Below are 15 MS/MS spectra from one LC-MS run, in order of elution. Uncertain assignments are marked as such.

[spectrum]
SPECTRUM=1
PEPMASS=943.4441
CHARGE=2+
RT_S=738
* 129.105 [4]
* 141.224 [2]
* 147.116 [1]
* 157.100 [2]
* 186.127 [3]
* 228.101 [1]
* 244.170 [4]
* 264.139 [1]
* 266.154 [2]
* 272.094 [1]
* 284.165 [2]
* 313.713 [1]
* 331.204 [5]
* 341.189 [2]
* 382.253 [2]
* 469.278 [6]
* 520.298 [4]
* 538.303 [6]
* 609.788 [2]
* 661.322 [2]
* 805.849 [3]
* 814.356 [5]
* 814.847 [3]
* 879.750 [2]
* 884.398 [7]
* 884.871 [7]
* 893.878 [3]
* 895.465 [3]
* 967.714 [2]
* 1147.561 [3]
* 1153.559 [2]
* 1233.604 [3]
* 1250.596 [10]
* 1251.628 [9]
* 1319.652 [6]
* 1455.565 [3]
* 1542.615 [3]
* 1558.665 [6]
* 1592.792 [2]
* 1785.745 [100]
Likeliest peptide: SPVGKS[+79.9663]PPATGSAYGSSQK (confidence 90%)
Elemental formula: C77H125N22O31P
Calculated monoisotopic mass: 1884.8619 Da
Bonds covered: 7 of 18
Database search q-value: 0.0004
Neutral mass: 1884.874 Da
Order taken from the database: S1-V3, P8-T10, G11-Q18
Matched peaks: 147.116 = y1; 157.100 = a2; 266.154 = b3-H2O; 284.165 = b3; 341.189 = b4; 469.278 = b5; 538.303 = b6-H3PO4; 884.398 = y9; 1153.559 = y12; 1233.604 = y13-NH3; 1250.596 = y13; 1319.652 = y14-H3PO4

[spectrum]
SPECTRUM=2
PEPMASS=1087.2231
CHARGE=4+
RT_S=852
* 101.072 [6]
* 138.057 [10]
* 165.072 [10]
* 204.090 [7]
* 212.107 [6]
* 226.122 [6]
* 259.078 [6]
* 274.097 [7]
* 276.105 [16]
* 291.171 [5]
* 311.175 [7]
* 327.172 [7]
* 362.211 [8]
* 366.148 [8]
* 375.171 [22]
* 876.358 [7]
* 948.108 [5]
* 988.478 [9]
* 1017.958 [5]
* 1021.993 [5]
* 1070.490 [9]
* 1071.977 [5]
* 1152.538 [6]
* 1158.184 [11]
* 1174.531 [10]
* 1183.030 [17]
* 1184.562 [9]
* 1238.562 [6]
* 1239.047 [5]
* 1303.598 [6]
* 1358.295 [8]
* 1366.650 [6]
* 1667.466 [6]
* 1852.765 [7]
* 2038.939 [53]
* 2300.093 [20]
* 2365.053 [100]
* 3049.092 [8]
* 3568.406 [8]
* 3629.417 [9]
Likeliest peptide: M[+15.9949]QVDQEEPHTEEQQQQPQTPAENKAESEEM[+15.9949]ETSQAGSK (confidence 60%)
Neutral mass: 4344.863 Da
Matched peaks: 101.072 = immonium Q; 212.107 = b2-CH4SO; 226.122 = int. QP; 259.078 = b2-NH3; 276.105 = b2; 291.171 = y3; 311.175 = b3-CH4SO; 327.172 = int. PQT; 362.211 = y4; 375.171 = b3; 876.358 = b7; 1070.490 = y20++; 1174.531 = y22-NH3++; 1183.030 = y22++; 1238.562 = y23-NH3++; 1852.765 = y17-H2O; 2038.939 = y19; 2365.053 = y22

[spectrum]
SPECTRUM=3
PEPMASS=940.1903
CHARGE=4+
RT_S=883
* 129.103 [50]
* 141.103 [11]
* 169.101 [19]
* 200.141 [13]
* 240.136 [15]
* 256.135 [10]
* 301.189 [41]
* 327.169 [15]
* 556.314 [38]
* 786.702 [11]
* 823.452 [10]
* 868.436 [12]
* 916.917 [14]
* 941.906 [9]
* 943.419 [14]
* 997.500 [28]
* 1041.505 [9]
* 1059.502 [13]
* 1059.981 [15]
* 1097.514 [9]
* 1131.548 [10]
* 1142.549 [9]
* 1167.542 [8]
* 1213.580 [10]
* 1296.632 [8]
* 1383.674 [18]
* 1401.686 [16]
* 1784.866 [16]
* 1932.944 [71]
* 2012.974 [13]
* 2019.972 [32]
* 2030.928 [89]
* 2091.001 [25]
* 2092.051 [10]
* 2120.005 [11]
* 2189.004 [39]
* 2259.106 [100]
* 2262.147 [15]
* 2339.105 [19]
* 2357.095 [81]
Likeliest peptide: AKPAAQSEEETATSPAASPTPQSAERS[+79.9663]PSQEPSAPGK (confidence 65%); alternatively AKPAAQSEEETATSPAASPTPQS[+79.9663]AERSPSQEPSAPGK (confidence 20%)
Same sequence; the site is what is uncertain.
Neutral mass: 3756.732 Da
Matched peaks (top candidate): 129.103 = y1-H2O; 200.141 = b2; 240.136 = int. PAA; 301.189 = y3; 327.169 = int. TPQ; 556.314 = y6; 916.917 = y17++; 997.500 = y10; 1041.505 = b10; 1059.502 = y20++; 1142.549 = b11; 1213.580 = b12; 1296.632 = b13-H2O; 1932.944 = y19-H3PO4; 2019.972 = y20-H3PO4; 2030.928 = y19; 2091.001 = y21-H3PO4; 2189.004 = y21; 2259.106 = y23-H3PO4; 2339.105 = y23-H2O; 2357.095 = y23

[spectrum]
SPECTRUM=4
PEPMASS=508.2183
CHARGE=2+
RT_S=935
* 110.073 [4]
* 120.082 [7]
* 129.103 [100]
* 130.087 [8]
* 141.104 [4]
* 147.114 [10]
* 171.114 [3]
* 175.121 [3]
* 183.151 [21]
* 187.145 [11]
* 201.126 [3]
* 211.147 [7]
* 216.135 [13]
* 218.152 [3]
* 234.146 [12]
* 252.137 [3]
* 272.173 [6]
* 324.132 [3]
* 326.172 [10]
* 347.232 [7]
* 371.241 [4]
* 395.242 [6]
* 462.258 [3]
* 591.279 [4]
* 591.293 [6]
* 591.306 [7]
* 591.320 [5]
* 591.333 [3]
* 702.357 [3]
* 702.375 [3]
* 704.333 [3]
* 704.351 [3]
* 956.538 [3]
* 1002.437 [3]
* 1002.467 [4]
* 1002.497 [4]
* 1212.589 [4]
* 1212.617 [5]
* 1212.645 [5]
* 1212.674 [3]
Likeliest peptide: TNS[+79.9663]FDVPR (confidence 80%); alternatively T[+79.9663]NSFDVPR (confidence 10%)
Same sequence; the site is what is uncertain.
Neutral mass: 1014.422 Da
Matched peaks (top candidate): 120.082 = immonium F; 175.121 = y1; 272.173 = y2; 371.241 = y3; 702.357 = y6-H3PO4

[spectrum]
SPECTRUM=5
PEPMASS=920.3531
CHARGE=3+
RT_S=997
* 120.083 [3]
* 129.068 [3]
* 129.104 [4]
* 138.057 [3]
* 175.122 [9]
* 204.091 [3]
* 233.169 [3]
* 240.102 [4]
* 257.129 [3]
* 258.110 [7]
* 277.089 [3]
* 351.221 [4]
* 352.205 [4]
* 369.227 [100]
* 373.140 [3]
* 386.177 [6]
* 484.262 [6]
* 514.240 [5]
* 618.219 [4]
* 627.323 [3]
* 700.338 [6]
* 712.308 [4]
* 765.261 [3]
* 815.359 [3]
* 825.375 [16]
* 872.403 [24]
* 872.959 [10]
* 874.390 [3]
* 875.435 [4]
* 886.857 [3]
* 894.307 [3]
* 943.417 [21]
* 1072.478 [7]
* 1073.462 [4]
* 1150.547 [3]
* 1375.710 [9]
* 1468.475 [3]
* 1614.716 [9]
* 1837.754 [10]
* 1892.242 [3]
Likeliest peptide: AGEQQLS[+79.9663]EPEDM[+15.9949]EM[+15.9949]EAGDTDDPPR (confidence 90%)
Elemental formula: C105H164N29O52PS2
Calculated monoisotopic mass: 2758.0259 Da
Bonds covered: 7 of 23
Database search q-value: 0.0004
Neutral mass: 2758.037 Da
Order taken from the database: A1-G2, Q4-E15, A16-G17, T19-D21
Matched peaks: 129.068 = b2; 175.122 = y1; 240.102 = b3-H2O; 258.110 = b3; 277.089 = int. M[+15.9949]E; 369.227 = y3; 373.140 = int. EAGD; 700.338 = y6; 815.359 = y7; 825.375 = b8-H3PO4; 943.417 = y9

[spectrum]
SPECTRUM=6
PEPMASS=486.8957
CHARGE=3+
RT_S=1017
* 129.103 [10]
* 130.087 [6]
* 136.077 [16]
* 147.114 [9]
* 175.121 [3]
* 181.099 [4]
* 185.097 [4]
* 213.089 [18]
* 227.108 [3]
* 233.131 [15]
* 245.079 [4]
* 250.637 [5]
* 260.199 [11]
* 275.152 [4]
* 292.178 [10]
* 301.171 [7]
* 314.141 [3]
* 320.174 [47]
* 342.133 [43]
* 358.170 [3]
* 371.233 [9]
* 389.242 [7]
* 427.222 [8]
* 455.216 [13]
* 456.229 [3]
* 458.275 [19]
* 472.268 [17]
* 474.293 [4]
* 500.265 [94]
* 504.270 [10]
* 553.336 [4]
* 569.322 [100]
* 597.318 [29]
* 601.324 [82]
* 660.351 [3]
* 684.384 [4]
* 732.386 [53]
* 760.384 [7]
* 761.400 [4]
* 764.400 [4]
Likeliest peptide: RYPT[+79.9663]PYPDELK (confidence 99%)
Elemental formula: C64H96N15O22P
Calculated monoisotopic mass: 1457.6592 Da
Bonds covered: 6 of 10
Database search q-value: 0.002
Neutral mass: 1457.665 Da
Order taken from the database: R1-Y2, P3-Y6
Matched peaks: 129.103 = y1-H2O; 130.087 = y1-NH3; 136.077 = immonium Y; 147.114 = y1; 213.089 = int. PD; 245.079 = int. DE; 250.637 = b4-H3PO4++; 260.199 = y2; 292.178 = a2; 320.174 = b2; 342.133 = int. PDE; 371.233 = y3-H2O; 389.242 = y3; 455.216 = int. PDEL; 500.265 = b4-H3PO4; 504.270 = y4; 597.318 = b5-H3PO4; 601.324 = y5; 760.384 = b6-H3PO4

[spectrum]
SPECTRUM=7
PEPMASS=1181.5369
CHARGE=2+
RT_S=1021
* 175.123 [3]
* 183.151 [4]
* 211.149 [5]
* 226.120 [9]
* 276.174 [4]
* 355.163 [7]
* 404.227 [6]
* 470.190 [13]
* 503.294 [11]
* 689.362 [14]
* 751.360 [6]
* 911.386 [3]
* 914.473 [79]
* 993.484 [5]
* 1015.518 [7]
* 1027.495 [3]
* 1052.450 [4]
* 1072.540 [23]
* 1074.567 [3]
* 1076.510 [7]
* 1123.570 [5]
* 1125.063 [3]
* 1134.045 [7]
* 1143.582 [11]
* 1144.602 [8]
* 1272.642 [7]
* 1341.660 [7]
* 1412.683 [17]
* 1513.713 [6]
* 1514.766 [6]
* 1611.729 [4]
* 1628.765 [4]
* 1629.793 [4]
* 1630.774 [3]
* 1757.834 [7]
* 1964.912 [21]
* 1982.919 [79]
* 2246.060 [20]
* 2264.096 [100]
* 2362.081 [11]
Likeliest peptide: LPAPQEDTAS[+79.9663]EAGTPQGEVQTR (confidence 98%)
Elemental formula: C94H153N28O41P
Calculated monoisotopic mass: 2361.0486 Da
Bonds covered: 9 of 21
Neutral mass: 2361.059 Da
Order taken from the database: L1-D7, T8-S10, P15-Q16, G17-E18, Q20-R22
Matched peaks: 183.151 = a2; 226.120 = int. PQ; 355.163 = int. PQE; 404.227 = y3; 470.190 = int. PQED; 503.294 = y4; 689.362 = y6; 751.360 = b7; 914.473 = y8; 1015.518 = y9; 1027.495 = y20-H3PO4++; 1072.540 = y10; 1143.582 = y11; 1272.642 = y12; 1341.660 = y13-H3PO4; 1412.683 = y14-H3PO4; 1513.713 = y15-H3PO4; 1611.729 = y15; 1628.765 = y16-H3PO4; 1982.919 = y19-H3PO4; 2362.081 = parent

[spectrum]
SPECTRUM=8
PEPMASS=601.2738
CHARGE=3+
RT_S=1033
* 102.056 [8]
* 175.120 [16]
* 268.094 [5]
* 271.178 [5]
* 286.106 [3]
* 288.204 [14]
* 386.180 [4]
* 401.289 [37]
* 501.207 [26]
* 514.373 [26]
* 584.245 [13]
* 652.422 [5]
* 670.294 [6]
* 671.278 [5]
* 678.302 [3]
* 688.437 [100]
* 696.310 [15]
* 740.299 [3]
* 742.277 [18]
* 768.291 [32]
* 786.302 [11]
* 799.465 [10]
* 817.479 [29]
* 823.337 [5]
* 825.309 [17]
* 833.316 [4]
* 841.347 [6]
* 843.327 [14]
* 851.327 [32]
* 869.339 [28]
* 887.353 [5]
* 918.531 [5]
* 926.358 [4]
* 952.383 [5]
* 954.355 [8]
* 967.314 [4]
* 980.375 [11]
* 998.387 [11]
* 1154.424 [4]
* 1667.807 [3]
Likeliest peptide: DRGGDT[+79.9663]SDTESSIIIR (confidence 50%); alternatively DRGGDTS[+79.9663]DTESSIIIR (confidence 45%)
Same sequence; the site is what is uncertain.
Neutral mass: 1800.800 Da
Matched peaks (top candidate): 102.056 = immonium E; 175.120 = y1; 271.178 = y2-NH3; 288.204 = y2; 386.180 = b4; 401.289 = y3; 501.207 = b5; 514.373 = y4; 584.245 = b6-H3PO4; 671.278 = b7-H3PO4; 688.437 = y6; 786.302 = b8-H3PO4; 799.465 = y7-H2O; 817.479 = y7; 887.353 = b9-H3PO4; 918.531 = y8; 967.314 = b9-H2O

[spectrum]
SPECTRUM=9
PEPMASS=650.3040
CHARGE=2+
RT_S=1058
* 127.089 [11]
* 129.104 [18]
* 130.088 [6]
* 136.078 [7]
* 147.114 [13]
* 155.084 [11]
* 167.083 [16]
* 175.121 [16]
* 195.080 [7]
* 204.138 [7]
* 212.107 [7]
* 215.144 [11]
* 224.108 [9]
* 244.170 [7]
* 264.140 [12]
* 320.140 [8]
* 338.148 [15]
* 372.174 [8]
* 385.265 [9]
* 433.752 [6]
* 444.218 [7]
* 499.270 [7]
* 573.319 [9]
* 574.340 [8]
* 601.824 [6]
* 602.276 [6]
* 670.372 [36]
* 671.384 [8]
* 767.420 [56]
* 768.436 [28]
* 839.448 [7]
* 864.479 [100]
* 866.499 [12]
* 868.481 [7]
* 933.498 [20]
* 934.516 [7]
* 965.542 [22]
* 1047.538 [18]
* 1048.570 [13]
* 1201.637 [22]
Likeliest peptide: GPNS[+79.9663]PPPGMPLR (confidence 99%)
Elemental formula: C53H87N16O18PS
Calculated monoisotopic mass: 1298.5843 Da
Bonds covered: 6 of 11
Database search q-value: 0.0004
Neutral mass: 1298.593 Da
Order taken from the database: G1-P2, N3-S4, G8-L11
Matched peaks: 127.089 = a2; 155.084 = b2; 175.121 = y1; 338.148 = b4-H3PO4; 499.270 = y4-NH3; 573.319 = y5; 670.372 = y6; 767.420 = y7; 864.479 = y8; 933.498 = y9-H3PO4; 1047.538 = y10-H3PO4

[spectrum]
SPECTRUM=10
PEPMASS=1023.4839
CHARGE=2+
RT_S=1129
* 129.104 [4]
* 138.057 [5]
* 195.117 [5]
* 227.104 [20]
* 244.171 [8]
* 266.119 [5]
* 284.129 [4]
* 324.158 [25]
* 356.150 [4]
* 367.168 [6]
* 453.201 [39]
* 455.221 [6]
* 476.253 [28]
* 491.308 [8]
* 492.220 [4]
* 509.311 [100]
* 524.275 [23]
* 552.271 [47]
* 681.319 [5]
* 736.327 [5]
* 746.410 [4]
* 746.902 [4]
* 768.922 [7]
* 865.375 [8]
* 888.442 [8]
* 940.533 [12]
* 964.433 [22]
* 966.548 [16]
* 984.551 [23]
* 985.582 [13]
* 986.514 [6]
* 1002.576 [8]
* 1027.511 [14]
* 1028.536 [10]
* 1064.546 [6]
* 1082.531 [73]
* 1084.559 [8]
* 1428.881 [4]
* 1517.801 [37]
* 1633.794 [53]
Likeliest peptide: EGPEPPEEVPPPTT[+79.9663]PPAPK (confidence 70%); alternatively EGPEPPEEVPPPT[+79.9663]TPPAPK (confidence 15%)
Same sequence; the site is what is uncertain.
Neutral mass: 2044.953 Da
Matched peaks (top candidate): 129.104 = y1-H2O; 227.104 = int. PE; 244.171 = y2; 266.119 = b3-H2O; 284.129 = b3; 324.158 = int. PEP; 356.150 = int. PEE; 453.201 = int. EPPE; 492.220 = b5-H2O; 509.311 = y5; 552.271 = int. PPEEV; 736.327 = b7; 865.375 = b8; 888.442 = y8; 964.433 = b9; 984.551 = y10-H3PO4; 1082.531 = y10; 1633.794 = y15

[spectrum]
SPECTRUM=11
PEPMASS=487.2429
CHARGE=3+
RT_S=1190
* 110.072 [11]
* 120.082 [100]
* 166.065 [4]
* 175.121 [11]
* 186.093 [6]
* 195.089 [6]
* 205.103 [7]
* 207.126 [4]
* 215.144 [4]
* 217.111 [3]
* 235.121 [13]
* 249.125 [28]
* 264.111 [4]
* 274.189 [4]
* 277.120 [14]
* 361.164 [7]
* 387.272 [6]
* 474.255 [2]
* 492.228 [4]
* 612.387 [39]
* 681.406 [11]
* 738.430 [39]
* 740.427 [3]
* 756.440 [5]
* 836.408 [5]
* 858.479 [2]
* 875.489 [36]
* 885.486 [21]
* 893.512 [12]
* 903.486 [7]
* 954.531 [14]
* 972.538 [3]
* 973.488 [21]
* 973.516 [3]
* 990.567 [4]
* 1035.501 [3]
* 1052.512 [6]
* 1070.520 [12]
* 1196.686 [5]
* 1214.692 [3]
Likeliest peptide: FELPHGS[+79.9663]PQLVR (confidence 99%)
Elemental formula: C63H99N18O20P
Calculated monoisotopic mass: 1458.7021 Da
Bonds covered: 7 of 11
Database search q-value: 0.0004
Neutral mass: 1458.707 Da
Order taken from the database: F1-E2, P4-H5, G6-S7, P8-Q9
Matched peaks: 110.072 = immonium H; 120.082 = immonium F; 175.121 = y1; 195.089 = int. HG; 207.126 = int. PH-CO; 235.121 = int. PH; 249.125 = a2; 274.189 = y2; 277.120 = b2; 387.272 = y3; 612.387 = y5; 681.406 = y6-H3PO4; 738.430 = y7-H3PO4; 836.408 = y7; 875.489 = y8-H3PO4; 972.538 = y9-H3PO4; 1052.512 = y9-H2O; 1070.520 = y9

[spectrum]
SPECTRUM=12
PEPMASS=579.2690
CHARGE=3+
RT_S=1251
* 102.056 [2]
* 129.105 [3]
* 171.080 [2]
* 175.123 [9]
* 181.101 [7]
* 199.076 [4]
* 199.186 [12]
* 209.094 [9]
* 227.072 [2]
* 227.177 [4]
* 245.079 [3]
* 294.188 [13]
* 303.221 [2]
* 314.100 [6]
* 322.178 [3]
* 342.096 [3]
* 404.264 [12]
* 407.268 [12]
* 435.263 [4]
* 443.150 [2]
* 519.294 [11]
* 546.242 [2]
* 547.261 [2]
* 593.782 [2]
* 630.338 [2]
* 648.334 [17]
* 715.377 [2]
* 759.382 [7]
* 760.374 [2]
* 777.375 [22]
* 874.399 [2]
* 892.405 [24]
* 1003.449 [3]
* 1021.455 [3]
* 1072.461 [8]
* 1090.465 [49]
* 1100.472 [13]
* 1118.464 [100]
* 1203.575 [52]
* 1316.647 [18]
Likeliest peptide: [-17.0265]-QPLLLS[+79.9663]EDEEDTKR (confidence 99%)
Elemental formula: C70H115N18O31P
Calculated monoisotopic mass: 1734.7713 Da
Bonds covered: 11 of 13
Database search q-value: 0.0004
Neutral mass: 1734.785 Da
Order taken from the database: Q1-P2, L5-S6
Matched peaks: 102.056 = immonium E; 175.123 = y1; 181.101 = a2; 209.094 = b2; 294.188 = a3; 303.221 = y2; 322.178 = b3; 404.264 = y3; 407.268 = a4; 435.263 = b4; 519.294 = y4; 648.334 = y5; 715.377 = y12-H3PO4++; 777.375 = y6; 874.399 = y7-H2O; 892.405 = y7; 1003.449 = y8-H2O; 1021.455 = y8; 1090.465 = y9-H3PO4; 1203.575 = y10-H3PO4; 1316.647 = y11-H3PO4

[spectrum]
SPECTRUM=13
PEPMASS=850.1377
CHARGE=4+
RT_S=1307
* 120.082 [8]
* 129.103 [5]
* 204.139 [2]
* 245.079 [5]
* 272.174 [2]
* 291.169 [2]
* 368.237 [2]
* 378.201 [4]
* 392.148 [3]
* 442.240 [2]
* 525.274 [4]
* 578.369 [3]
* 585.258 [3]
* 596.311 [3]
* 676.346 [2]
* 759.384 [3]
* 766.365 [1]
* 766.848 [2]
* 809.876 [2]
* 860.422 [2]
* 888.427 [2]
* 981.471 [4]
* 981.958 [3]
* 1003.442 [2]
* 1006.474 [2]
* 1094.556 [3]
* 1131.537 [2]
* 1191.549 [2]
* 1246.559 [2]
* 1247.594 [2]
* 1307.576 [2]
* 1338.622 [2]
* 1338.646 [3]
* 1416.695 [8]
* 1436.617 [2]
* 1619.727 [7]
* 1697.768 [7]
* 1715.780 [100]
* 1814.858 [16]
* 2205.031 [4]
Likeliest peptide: VKAS[+79.9663]PITNDGEDEFVPSDGLDKDEYAFSSGK (confidence 98%)
Elemental formula: C144H218N35O58P
Calculated monoisotopic mass: 3396.4923 Da
Bonds covered: 18 of 30
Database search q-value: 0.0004
Neutral mass: 3396.522 Da
Order taken from the database: V1-I6, T7-D9, G10-D12, G19-L20, E24-Y25, G30-K31
Matched peaks: 120.082 = immonium F; 129.103 = y1-H2O; 204.139 = y2; 245.079 = int. ED; 291.169 = y3; 368.237 = b4-H3PO4; 378.201 = y4; 392.148 = int. DEF; 525.274 = y5; 578.369 = b6-H3PO4; 585.258 = int. PSDGLD; 596.311 = y6; 676.346 = b6; 759.384 = b7-H2O; 766.365 = y14++; 809.876 = y15++; 888.427 = y8; 981.471 = y18++; 1003.442 = y9; 1006.474 = b9; 1094.556 = b11-H3PO4; 1131.537 = y10; 1246.559 = y11; 1307.576 = b12; 1338.622 = b13-H3PO4; 1416.695 = y13; 1436.617 = b13; 1697.768 = y16-H2O; 1715.780 = y16; 1814.858 = y17

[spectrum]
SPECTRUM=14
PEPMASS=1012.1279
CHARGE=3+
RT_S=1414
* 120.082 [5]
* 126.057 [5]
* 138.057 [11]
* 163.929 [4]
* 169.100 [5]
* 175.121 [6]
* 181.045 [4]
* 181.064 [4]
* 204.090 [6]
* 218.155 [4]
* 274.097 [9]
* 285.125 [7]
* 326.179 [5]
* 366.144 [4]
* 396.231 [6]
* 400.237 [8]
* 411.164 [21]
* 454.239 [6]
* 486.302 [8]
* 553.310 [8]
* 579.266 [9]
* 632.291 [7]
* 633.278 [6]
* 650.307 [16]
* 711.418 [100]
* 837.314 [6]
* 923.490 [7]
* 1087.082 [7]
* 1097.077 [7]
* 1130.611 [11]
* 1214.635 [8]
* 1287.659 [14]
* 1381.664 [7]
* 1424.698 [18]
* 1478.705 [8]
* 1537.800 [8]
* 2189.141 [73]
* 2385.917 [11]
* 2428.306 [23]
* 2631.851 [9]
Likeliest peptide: S[+79.9663]QSGS[+79.9663]PAAPVEQVVIHTDTSGDPTLPQR (confidence 45%); alternatively SQS[+79.9663]GS[+79.9663]PAAPVEQVVIHTDTSGDPTLPQR (confidence 10%)
Same sequence; the site is what is uncertain.
Neutral mass: 3033.362 Da
Matched peaks (top candidate): 169.100 = int. PA; 175.121 = y1; 285.125 = b3-H3PO4; 400.237 = y3; 711.418 = y6; 923.490 = y17-H2O++; 1130.611 = y21++; 1214.635 = y23++; 1381.664 = b27-H3PO4++; 1424.698 = y13; 1537.800 = y14; 2189.141 = y20; 2428.306 = y23

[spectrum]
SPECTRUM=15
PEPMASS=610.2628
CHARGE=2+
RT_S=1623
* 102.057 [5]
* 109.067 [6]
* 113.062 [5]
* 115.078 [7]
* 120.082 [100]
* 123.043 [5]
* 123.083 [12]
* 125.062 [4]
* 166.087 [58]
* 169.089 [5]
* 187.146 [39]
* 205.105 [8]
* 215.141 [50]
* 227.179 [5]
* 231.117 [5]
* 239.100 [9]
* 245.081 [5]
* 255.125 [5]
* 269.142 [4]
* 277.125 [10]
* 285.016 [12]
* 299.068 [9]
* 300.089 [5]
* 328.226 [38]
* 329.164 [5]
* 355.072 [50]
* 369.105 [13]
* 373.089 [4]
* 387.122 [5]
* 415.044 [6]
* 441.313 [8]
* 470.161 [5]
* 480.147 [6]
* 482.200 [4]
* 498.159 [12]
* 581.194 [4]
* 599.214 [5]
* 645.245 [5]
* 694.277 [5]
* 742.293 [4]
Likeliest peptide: TLLLSS[+79.9663]DDEF (confidence 45%); alternatively TLLLS[+79.9663]SDDEF (confidence 45%)
Same sequence; the site is what is uncertain.
Neutral mass: 1218.511 Da
Matched peaks (top candidate): 120.082 = immonium F; 166.087 = y1; 187.146 = a2; 215.141 = b2; 328.226 = b3; 441.313 = b4

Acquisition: The specimen is from Mus musculus. Experimental condition: strain: D10.G4.1 T cell line; material: CD4+ T cells; time: 10 min; medium: RPMI 1640 with 10% fetal bovine serum and IL-2; extract: Fe-NTA phosphopeptide enrichment of tryptic digest. Digestion protease: trypsin. The measurements were made on Q Exactive HF.